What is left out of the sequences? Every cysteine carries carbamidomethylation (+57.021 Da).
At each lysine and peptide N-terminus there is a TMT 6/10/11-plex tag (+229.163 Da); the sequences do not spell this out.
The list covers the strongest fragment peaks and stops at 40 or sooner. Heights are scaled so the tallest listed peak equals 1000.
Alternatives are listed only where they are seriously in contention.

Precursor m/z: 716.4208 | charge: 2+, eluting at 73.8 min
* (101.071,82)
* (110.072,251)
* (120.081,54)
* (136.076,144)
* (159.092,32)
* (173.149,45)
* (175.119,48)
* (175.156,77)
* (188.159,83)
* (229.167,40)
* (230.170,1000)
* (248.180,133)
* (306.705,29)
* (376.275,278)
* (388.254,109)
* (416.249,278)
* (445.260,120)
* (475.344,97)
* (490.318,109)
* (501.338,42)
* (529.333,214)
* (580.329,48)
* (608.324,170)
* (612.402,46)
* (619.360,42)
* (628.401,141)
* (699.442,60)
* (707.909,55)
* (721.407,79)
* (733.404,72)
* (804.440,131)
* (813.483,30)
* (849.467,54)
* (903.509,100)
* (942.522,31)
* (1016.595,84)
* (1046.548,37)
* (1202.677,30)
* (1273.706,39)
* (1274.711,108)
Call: WLVANENK, 99%
Chemical formula: C60[13C]8H108N14[15N]2O17
Monoisotopic mass: 1430.8287 Da
Mass error: -1.2 ppm
Matched intensity: 61%
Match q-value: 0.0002
Protein's organism: Bos taurus
Precursor neutral mass: 1430.827 Da
Assigned peaks: imm(W) 159.092, whole tag 230.170, y1 376.275, a1 388.254, b1 416.249, y2 490.318, a2 501.338, b2 529.333, y3 619.360, b3 628.401, b4 699.442, parent-NH3^2 707.909, y4 733.404, y5 804.440, b5 813.483, y6 903.509, b6 942.522, y7 1016.595

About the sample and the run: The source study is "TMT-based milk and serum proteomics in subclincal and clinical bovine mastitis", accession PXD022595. organism=Bos taurus. Conditions of this sample: material: serum. The enzyme used for digestion was trypsin. Acquisition was done on Q Exactive.